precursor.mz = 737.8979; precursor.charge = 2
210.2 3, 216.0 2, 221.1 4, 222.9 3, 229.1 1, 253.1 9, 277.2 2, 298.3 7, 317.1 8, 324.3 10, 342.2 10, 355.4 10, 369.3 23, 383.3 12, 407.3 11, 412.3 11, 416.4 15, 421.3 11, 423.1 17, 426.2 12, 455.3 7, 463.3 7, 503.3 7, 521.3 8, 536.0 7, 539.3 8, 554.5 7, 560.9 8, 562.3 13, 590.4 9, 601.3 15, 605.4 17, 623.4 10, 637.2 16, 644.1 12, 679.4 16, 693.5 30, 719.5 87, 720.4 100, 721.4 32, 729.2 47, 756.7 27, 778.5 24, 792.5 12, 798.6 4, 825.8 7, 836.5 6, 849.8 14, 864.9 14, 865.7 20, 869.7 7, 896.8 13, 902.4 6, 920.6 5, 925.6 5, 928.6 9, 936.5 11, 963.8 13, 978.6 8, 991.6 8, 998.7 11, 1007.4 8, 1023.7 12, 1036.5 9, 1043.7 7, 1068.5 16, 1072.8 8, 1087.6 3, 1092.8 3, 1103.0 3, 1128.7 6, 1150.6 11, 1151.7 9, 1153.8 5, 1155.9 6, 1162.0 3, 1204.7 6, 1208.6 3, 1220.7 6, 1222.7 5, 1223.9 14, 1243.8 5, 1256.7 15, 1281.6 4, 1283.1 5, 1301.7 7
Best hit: [+26.0157]-ILAQSASVEEVFR - 80%
Ions assigned: 421.3 [y3 +VFR]; 679.4 [y5 +EE]; 778.5 [y6 +V]; 865.7 [y7 +S]; 936.5 [y8 +A]; 1023.7 [y9 +S]; 1222.7 [y11 +AQ]; 253.1 [b2 +[+26.0157]-IL]; 324.3 [b3 +A]; 539.3 [b5 +QS]; 925.6 [b9]; 1153.8 [b11 +EV]; 1204.7 [y11-H2O]; 521.3 [b5-H2O]; 1036.5 [b10-H2O]; 729.2 [precursor-H2O 2+]

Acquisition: This sample is of Homo sapiens origin. Enzyme used for proteolysis: trypsin. Fragment masses are of low resolution, good to about 0.5 m/z.